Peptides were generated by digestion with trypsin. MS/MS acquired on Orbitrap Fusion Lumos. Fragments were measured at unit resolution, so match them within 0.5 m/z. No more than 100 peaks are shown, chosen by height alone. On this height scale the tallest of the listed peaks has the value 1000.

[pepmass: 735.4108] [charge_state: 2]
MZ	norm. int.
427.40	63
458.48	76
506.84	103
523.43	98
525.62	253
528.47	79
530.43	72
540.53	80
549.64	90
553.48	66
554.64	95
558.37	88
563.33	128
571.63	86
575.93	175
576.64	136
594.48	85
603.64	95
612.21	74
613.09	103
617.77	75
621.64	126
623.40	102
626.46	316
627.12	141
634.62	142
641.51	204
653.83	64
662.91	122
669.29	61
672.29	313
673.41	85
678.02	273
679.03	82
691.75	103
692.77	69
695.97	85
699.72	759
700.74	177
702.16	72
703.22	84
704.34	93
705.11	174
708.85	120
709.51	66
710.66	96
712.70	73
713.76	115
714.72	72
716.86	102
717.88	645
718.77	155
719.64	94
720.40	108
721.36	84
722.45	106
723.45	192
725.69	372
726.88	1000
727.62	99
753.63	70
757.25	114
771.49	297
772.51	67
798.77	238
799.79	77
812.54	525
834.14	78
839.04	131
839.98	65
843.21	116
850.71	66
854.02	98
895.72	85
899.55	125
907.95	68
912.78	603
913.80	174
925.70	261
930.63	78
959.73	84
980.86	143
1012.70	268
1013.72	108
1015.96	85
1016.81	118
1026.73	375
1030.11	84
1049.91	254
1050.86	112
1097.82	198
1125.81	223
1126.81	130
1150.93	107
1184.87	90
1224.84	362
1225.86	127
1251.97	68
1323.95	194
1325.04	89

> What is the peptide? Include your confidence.
1. SMTTHNVGALLVVK - firm, 99%

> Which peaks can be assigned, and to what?
* 726.88 = p-H2O²⁺
* 699.72 = y7
* 912.78 = y9
* 1224.84 = b12
* 626.46 = y12²⁺
* 672.29 = b6
* 771.49 = b7
* 1012.70 = b10
* 1049.91 = y10
* 525.62 = y10²⁺
* 798.77 = y8
* 1125.81 = b11
* 1323.95 = b13
* 700.74 = y7+i
* 913.80 = y9+i
* 1126.81 = b11+i
* 1225.86 = b12+i
* 899.55 = b9
* 1050.86 = y10+i
* 1013.72 = b10+i
* 1150.93 = y11
* 1325.04 = b13+i
* 558.37 = b5
* 571.63 = y5
* 673.41 = b6+i
* 895.72 = y9-NH3
* 540.53 = b5-H2O
* 799.79 = y8+i
* 458.48 = y4
* 530.43 = a5
* 753.63 = b7-H2O
* 1251.97 = y12
* 772.51 = b7+i

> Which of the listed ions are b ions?
b5, b6, b7, b9, b10, b11, b12 and b13.

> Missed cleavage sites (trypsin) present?
Zero missed sites.